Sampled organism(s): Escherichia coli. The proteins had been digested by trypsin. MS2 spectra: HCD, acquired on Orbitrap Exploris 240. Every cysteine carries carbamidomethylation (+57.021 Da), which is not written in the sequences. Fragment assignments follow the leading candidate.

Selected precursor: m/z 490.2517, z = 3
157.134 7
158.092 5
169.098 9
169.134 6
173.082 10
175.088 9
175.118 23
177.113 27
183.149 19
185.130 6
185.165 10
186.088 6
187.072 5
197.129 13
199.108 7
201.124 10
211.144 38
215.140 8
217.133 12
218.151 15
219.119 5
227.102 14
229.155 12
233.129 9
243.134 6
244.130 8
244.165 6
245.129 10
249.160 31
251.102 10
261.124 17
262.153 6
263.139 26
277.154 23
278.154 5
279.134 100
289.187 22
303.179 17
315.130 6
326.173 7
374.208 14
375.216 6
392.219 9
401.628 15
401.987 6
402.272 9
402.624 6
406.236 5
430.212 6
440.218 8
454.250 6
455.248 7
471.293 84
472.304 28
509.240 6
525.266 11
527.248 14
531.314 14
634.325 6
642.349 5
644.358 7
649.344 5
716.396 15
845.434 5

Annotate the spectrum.
a2: 249.160
b2: 277.154
y3: 289.187
y7: 716.396
y2: 218.151
b4: 527.248
y5: 531.314
y2-NH3: 201.124
y4: 402.272
b3: 440.218
b4-H2O: 509.240
y8: 845.434
y6-NH3: 642.349

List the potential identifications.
{"YLYSPEGQEIAAK": "99%"}